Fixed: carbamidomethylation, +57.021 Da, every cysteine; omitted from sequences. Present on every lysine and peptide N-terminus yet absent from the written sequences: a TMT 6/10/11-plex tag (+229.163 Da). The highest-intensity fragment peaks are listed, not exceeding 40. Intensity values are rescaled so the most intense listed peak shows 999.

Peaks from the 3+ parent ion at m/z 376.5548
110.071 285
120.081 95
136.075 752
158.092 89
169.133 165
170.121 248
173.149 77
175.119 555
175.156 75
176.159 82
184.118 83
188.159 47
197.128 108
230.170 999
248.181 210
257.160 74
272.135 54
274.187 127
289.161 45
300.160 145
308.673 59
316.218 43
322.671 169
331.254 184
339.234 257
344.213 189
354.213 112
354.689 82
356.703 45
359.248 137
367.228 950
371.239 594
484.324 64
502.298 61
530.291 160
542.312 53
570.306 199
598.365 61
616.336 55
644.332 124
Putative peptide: HYNIPVR
Match confidence: very strong, 99%
Elemental formula: C49[13C]4H83N14[15N]O12 | Calculated mass: 1126.6450 Da | Intensity explained: 74% | Backbone bonds with an ion: 6 of 6 | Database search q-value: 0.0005 | Precursor neutral mass: 1126.643 Da | Residues whose order the peaks leave open: none
Peaks accounted for:
110.071 285 imm. H
120.081 95 n/a
136.075 752 imm. Y
158.092 89 y1-NH3+
169.133 165 internal-PV-CO
170.121 248 n/a
173.149 77 n/a
175.119 555 y1+
175.156 75 n/a
176.159 82 n/a
184.118 83 b1++
188.159 47 n/a
197.128 108 internal-PV
230.170 999 tag ion
248.181 210 n/a
257.160 74 y2-NH3+
272.135 54 n/a
274.187 127 y2+
289.161 45 n/a
300.160 145 n/a
308.673 59 n/a
316.218 43 n/a
322.671 169 b3++
331.254 184 n/a
339.234 257 a1+
344.213 189 n/a
354.213 112 y3-NH3+
354.689 82 n/a
356.703 45 n/a
359.248 137 n/a
367.228 950 b1+
371.239 594 y3+
484.324 64 y4+
502.298 61 a2+
530.291 160 b2+
542.312 53 n/a
570.306 199 n/a
598.365 61 y5+
616.336 55 a3+
644.332 124 b3+

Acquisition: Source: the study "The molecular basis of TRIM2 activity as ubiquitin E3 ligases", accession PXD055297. Species in the dataset: Homo sapiens and Mus musculus. Recorded for this sample: method: TMT isobaric labelling, high pH reversed-phase fractionation, nanoLC-MS/MS DDA; fraction: fraction 10. enzyme=trypsin. The peptide ions were fragmented by HCD.